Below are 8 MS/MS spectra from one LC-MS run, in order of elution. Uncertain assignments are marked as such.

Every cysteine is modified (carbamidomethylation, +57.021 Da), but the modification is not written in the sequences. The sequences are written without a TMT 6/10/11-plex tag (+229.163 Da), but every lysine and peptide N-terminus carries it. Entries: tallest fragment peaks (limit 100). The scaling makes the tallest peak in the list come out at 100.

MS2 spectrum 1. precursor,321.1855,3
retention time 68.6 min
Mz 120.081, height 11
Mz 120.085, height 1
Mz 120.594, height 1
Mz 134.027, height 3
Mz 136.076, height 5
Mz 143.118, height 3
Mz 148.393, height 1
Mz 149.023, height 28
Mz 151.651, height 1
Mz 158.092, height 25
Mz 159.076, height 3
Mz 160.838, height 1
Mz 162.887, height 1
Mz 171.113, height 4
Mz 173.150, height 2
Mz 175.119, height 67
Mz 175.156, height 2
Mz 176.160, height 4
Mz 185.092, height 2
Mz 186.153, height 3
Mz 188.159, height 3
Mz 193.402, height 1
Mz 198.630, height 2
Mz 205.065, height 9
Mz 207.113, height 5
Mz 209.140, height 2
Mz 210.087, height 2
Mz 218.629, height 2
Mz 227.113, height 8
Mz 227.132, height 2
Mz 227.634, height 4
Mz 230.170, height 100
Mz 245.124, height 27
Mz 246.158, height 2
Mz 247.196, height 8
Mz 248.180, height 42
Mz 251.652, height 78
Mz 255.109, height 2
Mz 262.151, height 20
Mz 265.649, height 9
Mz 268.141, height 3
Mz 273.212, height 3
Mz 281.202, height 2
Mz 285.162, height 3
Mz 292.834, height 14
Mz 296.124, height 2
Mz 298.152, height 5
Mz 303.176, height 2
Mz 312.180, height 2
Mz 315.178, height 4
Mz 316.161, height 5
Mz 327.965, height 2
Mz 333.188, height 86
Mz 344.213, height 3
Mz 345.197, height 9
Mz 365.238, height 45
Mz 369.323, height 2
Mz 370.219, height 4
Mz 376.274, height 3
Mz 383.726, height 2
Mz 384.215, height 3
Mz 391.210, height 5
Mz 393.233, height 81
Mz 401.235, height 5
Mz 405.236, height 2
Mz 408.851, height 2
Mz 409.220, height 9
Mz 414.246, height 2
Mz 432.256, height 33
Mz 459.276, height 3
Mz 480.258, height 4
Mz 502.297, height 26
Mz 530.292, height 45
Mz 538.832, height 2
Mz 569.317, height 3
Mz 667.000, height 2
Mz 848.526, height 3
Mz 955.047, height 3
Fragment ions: no assignments
Peptide: unidentified

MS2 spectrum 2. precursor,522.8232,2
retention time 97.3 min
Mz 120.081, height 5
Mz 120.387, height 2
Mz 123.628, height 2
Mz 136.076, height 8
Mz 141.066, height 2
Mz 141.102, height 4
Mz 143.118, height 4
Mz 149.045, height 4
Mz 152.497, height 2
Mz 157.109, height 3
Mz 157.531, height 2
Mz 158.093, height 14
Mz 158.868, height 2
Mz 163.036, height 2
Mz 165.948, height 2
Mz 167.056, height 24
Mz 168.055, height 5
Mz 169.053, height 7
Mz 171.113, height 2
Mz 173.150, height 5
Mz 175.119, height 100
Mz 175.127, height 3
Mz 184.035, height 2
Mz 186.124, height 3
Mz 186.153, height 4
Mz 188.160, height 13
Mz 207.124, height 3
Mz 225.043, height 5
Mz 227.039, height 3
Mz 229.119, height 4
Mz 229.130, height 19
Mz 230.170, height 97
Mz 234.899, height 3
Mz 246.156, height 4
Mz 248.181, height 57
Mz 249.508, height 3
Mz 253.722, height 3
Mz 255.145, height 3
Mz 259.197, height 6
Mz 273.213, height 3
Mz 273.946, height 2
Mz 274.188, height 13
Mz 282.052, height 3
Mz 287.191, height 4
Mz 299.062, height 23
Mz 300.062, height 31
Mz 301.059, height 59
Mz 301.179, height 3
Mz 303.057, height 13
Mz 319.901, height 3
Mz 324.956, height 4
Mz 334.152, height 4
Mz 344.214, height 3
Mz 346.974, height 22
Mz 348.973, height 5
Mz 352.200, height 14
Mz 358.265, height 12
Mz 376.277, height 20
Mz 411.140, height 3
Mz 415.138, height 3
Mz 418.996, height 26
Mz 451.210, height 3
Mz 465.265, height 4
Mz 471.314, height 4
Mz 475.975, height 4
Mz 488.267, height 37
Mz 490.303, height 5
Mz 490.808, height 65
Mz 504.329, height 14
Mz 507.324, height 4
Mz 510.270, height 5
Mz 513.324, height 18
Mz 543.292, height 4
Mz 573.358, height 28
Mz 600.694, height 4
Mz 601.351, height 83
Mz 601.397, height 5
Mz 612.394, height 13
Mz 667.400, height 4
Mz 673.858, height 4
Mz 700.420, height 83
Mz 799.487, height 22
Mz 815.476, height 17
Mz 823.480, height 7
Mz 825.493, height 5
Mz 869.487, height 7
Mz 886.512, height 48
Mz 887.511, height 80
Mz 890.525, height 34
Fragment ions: 175.119 -> y1 | 230.170 -> whole tag | 601.351 -> b5 | 700.420 -> b6 | 488.267 -> b4 | 573.358 -> a5 | 799.487 -> b7 | 229.130 -> y2-NH3 | 158.093 -> y1-NH3 | 259.197 -> a1 | 246.156 -> y2 | 287.191 -> b1 | 157.109 -> y1-H2O | 344.214 -> b2
Peptide: GGSGIVVAR
Estimated probability: 0.80

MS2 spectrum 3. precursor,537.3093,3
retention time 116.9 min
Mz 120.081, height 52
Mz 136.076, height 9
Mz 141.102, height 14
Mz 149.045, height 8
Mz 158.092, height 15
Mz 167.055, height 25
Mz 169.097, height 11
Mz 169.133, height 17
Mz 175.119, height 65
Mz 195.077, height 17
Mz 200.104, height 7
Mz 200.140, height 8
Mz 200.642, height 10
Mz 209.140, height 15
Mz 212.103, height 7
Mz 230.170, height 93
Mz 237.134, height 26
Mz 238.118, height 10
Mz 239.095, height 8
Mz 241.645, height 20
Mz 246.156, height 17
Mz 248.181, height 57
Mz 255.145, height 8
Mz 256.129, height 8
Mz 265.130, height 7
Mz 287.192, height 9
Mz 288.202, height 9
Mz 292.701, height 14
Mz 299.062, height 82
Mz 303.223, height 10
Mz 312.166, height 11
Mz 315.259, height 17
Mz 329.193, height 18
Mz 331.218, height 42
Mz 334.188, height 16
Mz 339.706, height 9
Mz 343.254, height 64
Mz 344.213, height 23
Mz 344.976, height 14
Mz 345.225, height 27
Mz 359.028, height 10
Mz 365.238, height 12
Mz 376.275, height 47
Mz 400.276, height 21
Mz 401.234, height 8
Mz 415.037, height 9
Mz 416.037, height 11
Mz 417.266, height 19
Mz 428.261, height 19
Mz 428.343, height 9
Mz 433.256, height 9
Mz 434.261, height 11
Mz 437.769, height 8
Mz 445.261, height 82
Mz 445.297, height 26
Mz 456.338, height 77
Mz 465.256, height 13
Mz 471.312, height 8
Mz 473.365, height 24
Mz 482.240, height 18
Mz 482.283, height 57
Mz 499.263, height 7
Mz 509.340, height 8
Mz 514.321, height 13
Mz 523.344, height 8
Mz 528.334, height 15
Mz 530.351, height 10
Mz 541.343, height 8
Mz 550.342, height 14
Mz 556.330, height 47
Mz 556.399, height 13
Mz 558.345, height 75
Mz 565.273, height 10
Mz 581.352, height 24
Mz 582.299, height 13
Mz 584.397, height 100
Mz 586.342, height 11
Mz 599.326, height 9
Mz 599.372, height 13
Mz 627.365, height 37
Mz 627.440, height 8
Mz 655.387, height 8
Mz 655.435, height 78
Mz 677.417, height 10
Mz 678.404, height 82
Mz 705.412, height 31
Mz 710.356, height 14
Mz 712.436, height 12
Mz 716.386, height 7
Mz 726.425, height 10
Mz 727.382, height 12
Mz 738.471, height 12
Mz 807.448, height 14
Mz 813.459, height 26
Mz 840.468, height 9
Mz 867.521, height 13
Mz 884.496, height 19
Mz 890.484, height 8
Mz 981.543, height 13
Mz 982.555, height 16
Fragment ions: no assignments
Peptide: no confident match

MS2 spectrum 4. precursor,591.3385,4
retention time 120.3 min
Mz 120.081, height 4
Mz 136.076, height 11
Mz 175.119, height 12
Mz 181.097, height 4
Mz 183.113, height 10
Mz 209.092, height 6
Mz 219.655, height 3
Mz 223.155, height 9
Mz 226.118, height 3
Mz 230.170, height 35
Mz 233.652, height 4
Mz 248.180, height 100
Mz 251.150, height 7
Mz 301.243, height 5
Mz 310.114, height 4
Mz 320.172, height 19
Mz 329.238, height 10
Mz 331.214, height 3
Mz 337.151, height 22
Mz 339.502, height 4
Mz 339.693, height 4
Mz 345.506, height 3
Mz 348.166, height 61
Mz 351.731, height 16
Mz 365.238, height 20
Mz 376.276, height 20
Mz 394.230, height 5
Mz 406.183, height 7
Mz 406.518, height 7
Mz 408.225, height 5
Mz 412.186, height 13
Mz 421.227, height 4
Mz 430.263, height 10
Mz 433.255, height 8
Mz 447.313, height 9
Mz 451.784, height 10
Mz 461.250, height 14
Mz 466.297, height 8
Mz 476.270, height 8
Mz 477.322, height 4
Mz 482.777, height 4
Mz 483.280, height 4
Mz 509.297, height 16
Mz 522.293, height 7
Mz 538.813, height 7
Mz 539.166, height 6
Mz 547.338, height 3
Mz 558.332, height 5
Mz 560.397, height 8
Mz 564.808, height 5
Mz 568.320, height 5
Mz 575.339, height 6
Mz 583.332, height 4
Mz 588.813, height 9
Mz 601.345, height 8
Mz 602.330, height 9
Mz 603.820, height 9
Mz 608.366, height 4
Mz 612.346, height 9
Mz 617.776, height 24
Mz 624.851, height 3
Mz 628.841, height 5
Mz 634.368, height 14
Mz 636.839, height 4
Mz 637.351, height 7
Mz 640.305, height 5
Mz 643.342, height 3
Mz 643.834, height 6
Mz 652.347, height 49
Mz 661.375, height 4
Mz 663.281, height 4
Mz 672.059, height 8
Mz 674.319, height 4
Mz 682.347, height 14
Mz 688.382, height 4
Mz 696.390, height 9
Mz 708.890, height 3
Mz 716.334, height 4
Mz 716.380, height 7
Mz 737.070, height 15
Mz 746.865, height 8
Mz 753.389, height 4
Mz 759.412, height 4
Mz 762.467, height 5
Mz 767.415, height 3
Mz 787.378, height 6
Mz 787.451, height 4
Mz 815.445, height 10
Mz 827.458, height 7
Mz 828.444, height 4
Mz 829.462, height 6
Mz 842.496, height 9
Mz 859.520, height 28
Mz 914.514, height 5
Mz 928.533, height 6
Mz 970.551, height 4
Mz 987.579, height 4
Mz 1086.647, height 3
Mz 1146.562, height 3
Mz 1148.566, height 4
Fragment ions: no assignments
Peptide: none found

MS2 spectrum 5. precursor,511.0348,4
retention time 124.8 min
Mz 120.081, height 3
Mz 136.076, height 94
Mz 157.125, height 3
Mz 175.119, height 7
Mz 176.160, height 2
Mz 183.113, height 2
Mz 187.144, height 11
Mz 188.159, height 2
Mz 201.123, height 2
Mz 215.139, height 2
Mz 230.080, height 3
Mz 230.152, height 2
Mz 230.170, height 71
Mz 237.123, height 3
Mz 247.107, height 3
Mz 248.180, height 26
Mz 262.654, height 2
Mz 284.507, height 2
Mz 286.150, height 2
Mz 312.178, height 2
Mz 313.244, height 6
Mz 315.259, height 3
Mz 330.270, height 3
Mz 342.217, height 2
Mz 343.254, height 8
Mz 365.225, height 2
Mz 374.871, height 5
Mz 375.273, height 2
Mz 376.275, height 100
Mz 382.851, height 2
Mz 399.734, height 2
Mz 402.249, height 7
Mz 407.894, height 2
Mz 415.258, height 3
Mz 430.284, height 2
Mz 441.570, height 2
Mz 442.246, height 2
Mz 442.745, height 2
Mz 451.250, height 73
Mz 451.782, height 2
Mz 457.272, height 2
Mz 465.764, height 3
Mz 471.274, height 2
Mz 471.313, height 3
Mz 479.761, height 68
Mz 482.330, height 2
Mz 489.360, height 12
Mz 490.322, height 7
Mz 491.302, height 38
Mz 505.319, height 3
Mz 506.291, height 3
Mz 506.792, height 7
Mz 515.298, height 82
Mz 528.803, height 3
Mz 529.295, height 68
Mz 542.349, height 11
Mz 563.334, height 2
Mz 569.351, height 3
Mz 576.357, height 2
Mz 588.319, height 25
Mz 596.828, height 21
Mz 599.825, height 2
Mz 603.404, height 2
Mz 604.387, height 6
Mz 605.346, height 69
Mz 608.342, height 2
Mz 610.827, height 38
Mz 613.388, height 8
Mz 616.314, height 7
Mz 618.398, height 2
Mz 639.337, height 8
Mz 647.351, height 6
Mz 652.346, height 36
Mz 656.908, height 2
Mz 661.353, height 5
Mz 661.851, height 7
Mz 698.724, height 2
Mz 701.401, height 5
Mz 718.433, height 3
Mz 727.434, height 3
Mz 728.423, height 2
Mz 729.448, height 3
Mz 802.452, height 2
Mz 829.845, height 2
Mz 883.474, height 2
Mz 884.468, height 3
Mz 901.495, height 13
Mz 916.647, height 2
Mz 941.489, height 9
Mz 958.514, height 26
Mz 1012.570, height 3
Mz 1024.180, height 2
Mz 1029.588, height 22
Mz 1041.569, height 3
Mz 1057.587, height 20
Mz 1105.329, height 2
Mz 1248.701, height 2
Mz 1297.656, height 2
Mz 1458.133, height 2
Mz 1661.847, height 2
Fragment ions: no assignments
Peptide: not identified

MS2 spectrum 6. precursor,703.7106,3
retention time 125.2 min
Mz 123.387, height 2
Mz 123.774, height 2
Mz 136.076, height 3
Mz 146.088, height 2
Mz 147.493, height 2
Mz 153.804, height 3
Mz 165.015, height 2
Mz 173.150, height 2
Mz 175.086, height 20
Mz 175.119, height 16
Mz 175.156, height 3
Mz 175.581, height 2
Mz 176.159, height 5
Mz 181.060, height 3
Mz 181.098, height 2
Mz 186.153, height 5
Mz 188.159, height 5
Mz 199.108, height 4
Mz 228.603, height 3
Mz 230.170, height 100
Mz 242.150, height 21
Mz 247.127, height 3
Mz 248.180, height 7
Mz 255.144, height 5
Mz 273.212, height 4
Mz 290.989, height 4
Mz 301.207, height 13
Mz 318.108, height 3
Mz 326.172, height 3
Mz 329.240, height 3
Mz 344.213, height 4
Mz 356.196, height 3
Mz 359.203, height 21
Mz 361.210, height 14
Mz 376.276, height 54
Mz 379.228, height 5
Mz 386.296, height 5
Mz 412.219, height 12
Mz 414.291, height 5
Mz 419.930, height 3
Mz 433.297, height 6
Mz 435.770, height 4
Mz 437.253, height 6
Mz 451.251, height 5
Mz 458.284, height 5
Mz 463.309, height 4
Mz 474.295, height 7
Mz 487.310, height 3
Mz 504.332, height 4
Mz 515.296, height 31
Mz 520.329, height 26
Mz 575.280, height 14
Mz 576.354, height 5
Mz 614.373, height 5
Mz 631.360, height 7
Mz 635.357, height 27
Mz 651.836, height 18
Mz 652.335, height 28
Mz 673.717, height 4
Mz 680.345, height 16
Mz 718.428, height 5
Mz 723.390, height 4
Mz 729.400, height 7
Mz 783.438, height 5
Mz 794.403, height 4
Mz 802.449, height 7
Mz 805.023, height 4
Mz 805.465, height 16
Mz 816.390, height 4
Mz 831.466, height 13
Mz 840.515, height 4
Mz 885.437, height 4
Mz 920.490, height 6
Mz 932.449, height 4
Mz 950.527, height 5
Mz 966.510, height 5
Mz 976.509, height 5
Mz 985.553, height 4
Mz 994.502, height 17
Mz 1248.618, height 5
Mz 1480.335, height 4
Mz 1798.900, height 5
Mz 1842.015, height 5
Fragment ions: no assignments
Peptide: no confident match

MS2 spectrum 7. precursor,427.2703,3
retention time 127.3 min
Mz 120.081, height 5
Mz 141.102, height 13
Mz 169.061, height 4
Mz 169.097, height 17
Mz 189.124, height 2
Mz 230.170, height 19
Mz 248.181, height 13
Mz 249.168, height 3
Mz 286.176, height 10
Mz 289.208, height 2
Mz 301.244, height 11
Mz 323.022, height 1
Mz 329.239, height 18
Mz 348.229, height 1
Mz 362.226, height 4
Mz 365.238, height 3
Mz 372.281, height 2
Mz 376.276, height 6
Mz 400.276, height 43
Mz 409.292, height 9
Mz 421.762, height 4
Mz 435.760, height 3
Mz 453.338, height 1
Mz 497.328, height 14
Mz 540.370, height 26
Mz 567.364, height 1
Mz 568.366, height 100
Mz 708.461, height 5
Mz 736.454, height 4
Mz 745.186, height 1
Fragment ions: no assignments
Peptide: no reliable match

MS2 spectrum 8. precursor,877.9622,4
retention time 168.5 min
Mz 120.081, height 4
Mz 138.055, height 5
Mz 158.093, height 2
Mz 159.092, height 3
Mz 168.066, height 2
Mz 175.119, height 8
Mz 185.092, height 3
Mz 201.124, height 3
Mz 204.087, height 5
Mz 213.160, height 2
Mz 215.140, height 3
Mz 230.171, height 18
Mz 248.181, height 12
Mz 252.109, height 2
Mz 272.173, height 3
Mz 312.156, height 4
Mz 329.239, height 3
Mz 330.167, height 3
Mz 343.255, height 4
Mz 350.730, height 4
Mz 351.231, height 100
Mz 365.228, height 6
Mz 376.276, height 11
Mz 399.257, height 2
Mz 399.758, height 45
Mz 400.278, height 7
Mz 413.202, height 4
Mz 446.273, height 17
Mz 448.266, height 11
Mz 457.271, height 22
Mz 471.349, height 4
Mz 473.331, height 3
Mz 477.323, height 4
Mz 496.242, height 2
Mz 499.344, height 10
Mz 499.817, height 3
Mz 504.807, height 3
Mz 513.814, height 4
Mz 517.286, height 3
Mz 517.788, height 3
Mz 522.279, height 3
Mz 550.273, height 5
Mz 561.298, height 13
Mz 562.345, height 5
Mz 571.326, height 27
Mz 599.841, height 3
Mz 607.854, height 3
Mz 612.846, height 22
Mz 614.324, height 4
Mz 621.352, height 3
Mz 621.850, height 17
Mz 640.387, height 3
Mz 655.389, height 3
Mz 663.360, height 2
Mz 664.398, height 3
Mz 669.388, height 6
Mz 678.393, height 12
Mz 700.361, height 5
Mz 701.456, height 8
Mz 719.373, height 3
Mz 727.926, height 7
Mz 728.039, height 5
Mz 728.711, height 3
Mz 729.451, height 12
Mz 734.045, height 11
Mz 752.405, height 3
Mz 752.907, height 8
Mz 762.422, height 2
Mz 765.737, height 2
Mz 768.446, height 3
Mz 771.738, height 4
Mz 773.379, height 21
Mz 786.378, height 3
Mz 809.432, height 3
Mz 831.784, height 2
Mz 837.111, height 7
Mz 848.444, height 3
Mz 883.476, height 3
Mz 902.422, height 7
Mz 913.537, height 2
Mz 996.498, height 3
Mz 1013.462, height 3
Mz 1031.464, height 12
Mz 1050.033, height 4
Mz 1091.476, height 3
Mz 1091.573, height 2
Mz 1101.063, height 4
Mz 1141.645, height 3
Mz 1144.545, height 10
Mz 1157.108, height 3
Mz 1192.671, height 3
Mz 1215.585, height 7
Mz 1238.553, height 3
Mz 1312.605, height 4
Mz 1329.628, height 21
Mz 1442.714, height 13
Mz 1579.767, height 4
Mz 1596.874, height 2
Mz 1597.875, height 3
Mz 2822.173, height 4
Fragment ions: no assignments
Peptide: no reliable match

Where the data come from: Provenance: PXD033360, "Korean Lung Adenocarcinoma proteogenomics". Origin (species): Homo sapiens. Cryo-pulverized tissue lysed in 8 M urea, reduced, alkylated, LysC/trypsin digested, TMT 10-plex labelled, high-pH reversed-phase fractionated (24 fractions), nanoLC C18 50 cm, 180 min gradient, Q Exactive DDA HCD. Experimental condition: material: lung tissue; clinical group: never-smoker lung adenocarcinoma without EGFR or ALK alteration; extract: tryptic peptides, high-pH reversed-phase fraction, global proteome; fraction: 15. Proteins were proteolysed with trypsin. MS2 spectra: HCD, acquired on Q Exactive.